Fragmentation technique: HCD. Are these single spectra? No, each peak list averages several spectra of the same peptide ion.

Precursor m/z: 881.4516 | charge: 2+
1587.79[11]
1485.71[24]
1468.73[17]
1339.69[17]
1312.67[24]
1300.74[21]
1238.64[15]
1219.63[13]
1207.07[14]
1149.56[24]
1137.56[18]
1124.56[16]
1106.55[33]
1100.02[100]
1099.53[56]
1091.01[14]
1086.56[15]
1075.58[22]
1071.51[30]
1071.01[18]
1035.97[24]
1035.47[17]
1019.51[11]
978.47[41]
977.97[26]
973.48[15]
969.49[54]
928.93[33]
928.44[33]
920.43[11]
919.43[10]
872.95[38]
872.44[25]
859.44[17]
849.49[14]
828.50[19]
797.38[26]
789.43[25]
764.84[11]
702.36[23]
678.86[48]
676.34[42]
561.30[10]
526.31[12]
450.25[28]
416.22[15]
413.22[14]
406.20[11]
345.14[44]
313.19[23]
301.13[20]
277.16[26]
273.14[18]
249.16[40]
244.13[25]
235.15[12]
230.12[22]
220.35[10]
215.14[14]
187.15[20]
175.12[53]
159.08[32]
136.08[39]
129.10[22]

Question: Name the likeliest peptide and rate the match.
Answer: YLETYFRLPEQFR - confident

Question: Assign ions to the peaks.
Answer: y1 = 175.12 | y10 2+ = 678.86 | y5 = 676.34 | a2 = 249.16 | imm(Y) = 136.08 | parent-NH3 2+ = 872.95 | y3 = 450.25 | b2 = 277.16 | y6 = 789.43 | b10 = 1312.67 | y8-NH3 = 1075.58 | y11-NH3 = 1468.73 | y10-NH3 = 1339.69 | y9-NH3 = 1238.64 | b7 = 973.48 | b8 = 1086.56 | b12 = 1587.79 | b3 = 406.20

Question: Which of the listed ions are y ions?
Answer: y1, y3, y5, y6 and y10.